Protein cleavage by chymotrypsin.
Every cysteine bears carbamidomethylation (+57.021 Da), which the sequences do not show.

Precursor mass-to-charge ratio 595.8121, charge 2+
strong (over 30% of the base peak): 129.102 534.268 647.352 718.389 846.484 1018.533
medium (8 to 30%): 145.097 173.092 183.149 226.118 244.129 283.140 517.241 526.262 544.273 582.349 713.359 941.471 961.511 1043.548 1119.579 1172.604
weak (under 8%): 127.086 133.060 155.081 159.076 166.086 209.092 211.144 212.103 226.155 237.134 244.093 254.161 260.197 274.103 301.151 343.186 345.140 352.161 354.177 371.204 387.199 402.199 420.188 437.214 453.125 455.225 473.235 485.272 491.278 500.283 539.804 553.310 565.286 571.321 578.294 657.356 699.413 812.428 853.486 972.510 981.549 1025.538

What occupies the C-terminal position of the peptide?
Phenylalanine, symbol F.

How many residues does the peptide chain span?
11 residues.

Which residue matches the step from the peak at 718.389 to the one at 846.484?
The residue mass of lysine (K) is 128.095, which matches the gap of 128.095.

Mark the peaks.
166.086 y1, 437.214 y3, 534.268 y4, 647.352 y5, 718.389 y6, 846.484 y7, 961.511 y8, 1018.533 y9, 1119.579 y10, 173.092 b2, 345.140 b4, 473.235 b5, 544.273 b6, 657.356 b7, 1025.538 b10, 420.188 y3-17, 517.241 y4-17, 155.081 b2-18, 212.103 b3-18, 455.225 b5-18, 526.262 b6-18, 145.097 a2, 159.076 internal TG, 183.149 internal LP-28, 211.144 internal LP, 244.129 internal DK, 254.161 internal PR, 274.103 internal TGD, 301.151 internal GDK, 402.199 internal TGDK

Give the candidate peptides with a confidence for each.
ATGDKALPRDF (0.99)

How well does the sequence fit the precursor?
The calculated m/z equals 595.8118; accordingly, the error equals +0.4 ppm.

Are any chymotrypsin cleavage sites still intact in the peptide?
None present.

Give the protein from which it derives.
Pyrroline-5-carboxylate reductase (pycr-1, Q21544), residues 264 to 274.